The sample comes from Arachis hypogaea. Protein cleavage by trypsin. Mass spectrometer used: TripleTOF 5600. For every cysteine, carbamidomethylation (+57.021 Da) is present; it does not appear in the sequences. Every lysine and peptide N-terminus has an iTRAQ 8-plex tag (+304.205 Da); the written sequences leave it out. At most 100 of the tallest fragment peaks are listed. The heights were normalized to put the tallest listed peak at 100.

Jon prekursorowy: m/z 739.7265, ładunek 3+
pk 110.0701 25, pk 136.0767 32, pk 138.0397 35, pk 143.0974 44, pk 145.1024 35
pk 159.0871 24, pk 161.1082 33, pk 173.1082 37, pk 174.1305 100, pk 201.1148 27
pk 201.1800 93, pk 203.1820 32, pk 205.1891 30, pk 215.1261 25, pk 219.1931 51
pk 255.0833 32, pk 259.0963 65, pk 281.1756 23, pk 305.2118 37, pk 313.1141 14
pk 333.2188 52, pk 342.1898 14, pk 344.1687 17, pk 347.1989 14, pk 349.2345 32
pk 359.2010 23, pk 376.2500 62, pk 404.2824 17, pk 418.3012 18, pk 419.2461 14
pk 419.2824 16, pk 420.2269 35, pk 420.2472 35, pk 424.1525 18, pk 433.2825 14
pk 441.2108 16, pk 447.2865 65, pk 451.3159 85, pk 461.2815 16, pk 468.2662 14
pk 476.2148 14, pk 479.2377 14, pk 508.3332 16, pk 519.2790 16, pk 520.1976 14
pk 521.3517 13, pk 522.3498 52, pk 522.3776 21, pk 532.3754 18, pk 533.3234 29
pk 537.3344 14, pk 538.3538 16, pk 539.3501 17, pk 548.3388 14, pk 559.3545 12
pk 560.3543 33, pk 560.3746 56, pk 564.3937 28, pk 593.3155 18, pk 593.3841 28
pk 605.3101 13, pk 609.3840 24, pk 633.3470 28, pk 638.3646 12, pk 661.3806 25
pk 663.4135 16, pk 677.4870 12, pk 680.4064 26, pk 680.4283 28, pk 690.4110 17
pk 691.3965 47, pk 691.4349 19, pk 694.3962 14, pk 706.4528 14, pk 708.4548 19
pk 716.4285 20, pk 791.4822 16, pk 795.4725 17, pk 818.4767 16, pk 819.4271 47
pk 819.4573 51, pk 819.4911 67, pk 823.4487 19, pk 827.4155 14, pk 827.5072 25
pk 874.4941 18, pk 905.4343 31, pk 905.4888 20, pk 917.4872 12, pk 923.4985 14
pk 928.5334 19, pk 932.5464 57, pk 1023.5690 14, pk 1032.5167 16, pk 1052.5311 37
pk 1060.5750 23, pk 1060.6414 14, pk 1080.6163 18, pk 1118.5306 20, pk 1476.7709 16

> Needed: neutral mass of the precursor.
2216.158 Da, found by subtracting 1.00728 from the m/z and multiplying the difference by 3.

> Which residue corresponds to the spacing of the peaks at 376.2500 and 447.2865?
The peaks are 71.0365 apart, matching alanine (A) with residue mass 71.0371.

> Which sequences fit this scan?
AALMQIQNDTFSAAK (0.99)

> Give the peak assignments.
305.2118 [whole tag] | 376.2500 [b1] | 419.2824 [a2] | 447.2865 [b2] | 451.3159 [y1] | 522.3498 [y2] | 532.3754 [a3] | 560.3746 [b3] | 593.3841 [y3] | 663.4135 [a4] | 680.4283 [y4] | 691.3965 [b4] | 819.4573 [b5] | 827.5072 [y5] | 928.5334 [y6] | 932.5464 [b6]

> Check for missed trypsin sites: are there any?
No missed cleavages.

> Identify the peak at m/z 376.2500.
At m/z 376.2500 the ion is b1, which denotes the first residue (A), charge 1+.

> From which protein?
SH3 domain-containing protein (Ahy_B03g064569, A0A444ZZW2), residues 58 to 72.

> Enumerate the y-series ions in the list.
y1, y2, y3, y4, y5 and y6.